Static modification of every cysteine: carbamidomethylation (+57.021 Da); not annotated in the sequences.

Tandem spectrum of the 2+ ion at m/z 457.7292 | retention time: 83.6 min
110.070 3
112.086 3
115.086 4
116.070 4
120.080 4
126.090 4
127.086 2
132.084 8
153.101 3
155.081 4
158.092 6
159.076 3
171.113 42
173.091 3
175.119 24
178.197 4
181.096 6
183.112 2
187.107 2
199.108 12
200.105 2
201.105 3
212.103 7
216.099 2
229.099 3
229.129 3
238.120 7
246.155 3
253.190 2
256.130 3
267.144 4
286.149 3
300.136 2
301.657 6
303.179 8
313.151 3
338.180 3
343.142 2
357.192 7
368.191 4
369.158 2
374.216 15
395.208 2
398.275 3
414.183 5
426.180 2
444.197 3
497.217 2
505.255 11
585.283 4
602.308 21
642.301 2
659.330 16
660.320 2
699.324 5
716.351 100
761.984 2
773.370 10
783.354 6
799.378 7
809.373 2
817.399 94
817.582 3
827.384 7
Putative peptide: PTGGPMAGAR
Confidence in the match: 0.99
Modified residues: none
Chemical formula: C37H63N13O12S
Calculated mass: 913.4440 Da
Bonds covered: 9 of 9
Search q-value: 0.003
Species: Mus musculus
Cleavage: one end was not made by the enzyme
Peaks accounted for: y1 175.119, y2 246.155, y3 303.179, y4 374.216, y5 505.255, y6 602.308, y6++ 301.657, y7 659.330, y8 716.351, y9 817.399, b2 199.108, b3 256.130, b4 313.151, y1-NH3 158.092, y2-NH3 229.129, y3-NH3 286.149, y4-NH3 357.192, y6-NH3 585.283, y7-NH3 642.301, y8-NH3 699.324, b2-H2O 181.096, b3-H2O 238.120, a2 171.113, internal GP-CO 127.086, internal GP 155.081, internal TG 159.076, internal AGA 200.105, internal PM-CO 201.105, internal GGP 212.103, internal TGG 216.099, internal PM 229.099, internal PMA 300.136, internal GGPM 343.142, R-NH3 immonium 112.086

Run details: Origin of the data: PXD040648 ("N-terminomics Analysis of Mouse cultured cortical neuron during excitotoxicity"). The sample was sourced from Mus musculus. The sample: strain: C57BL/6; material: primary cortical neurons (embryonic, 7 days in vitro); medium: neurobasal medium with B27; extract: N-terminal peptide enrichment (TAILS); fraction: fraction 2. Enzyme: trypsin. Spectra were acquired by HCD fragmentation; the instrument was LTQ Orbitrap.